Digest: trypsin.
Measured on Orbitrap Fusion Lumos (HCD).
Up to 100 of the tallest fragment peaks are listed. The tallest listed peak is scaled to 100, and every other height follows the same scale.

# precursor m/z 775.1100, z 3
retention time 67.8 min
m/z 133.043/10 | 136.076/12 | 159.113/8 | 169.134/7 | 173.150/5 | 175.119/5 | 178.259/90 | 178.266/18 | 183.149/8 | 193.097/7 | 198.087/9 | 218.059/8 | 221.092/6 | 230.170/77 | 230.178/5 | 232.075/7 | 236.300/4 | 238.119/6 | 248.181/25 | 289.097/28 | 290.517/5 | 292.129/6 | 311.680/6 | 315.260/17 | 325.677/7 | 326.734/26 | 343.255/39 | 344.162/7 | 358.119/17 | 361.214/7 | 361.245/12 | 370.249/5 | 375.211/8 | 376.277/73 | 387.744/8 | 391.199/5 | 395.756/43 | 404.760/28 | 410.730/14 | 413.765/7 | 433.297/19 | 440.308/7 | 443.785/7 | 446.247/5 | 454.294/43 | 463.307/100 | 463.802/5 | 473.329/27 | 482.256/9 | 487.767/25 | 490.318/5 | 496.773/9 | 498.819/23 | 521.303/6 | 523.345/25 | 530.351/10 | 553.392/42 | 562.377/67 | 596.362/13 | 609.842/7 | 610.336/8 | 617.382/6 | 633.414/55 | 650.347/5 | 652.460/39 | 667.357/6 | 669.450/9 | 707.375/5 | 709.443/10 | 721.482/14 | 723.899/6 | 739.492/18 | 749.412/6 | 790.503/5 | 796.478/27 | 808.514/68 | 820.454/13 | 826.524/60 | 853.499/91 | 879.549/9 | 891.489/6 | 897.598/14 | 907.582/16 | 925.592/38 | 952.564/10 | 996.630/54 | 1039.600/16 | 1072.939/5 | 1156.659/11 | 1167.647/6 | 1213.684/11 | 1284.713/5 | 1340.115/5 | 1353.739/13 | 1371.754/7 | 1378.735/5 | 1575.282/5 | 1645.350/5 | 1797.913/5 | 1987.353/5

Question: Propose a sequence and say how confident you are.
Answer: [TMT6plex]-LPIVSSVAC[Carbamidomethyl]GASVGYAVSK[TMT6plex] [very strong]

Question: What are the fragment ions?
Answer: 133.043: imm. C(cam) | 136.076: imm. Y | 193.097: GY-CO internal | 218.059: C[Carbamidomethyl]G internal | 221.092: GY internal | 230.170: cleaved tag | 232.075: AC[Carbamidomethyl] internal | 289.097: AC[Carbamidomethyl]G internal | 292.129: GYA internal | 315.260: a1+ | 343.255: b1+ | 376.277: y1+ | 391.199: VGYA internal | 440.308: b2+ | 463.307: y2+ | 553.392: b3+ | 562.377: y3+ | 633.414: y4+ | 652.460: b4+ | 721.482: b5-H2O+ | 739.492: b5+ | 796.478: y5+ | 808.514: b6-H2O+ | 826.524: b6+ | 853.499: y6+ | 897.598: a7+ | 907.582: b7-H2O+ | 925.592: b7+ | 952.564: y7+ | 996.630: b8+ | 1039.600: y8+ | 1156.659: b9+ | 1167.647: y10+ | 1213.684: b10+ | 1284.713: b11+ | 1353.739: b12-H2O+ | 1371.754: b12+

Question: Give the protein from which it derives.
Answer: Regulator of chromosome condensation (Rcc1, A0A9J7JUE9), residues 390 to 408.

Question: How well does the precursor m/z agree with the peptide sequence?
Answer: Using the theoretical m/z of 775.1080, one obtains an error of +2.5 ppm.

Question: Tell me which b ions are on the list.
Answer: b1, b2, b3, b4, b5, b6, b7, b8, b9, b10, b11 and b12.

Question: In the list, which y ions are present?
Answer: y1, y2, y3, y4, y5, y6, y7, y8 and y10.